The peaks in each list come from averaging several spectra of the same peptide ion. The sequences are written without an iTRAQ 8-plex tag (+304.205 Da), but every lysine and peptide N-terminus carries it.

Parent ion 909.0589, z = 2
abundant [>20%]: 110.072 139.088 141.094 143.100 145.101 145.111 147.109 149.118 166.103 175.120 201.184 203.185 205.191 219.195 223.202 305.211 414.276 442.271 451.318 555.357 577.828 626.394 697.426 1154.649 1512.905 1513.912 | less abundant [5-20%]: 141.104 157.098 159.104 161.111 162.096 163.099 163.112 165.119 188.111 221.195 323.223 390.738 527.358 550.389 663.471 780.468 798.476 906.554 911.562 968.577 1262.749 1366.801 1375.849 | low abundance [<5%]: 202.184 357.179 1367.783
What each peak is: imm(H) (110.072), cleaved tag (305.211), IGAD internal (357.179), a1 (414.276), b1 (442.271), y1 (451.318), a2 (527.358), y2 (550.389), b2 (555.357), b9^2 (577.828), b3 (626.394), y3 (663.471), b4 (697.426), b5-H2O (780.468), b5 (798.476), y6 (906.554), b6 (911.562), b7 (968.577), b9 (1154.649), y10 (1262.749), b11 (1366.801), b11 13C (1367.783), y11 (1375.849)
Peptide: HLAATIGADIVK (0.99)
Explained intensity: 44% | Bond coverage: 10 of 11 | Order not fixed by the main ion series: A8-D9

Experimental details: Species of origin: Escherichia coli. MS/MS fragmentation: HCD.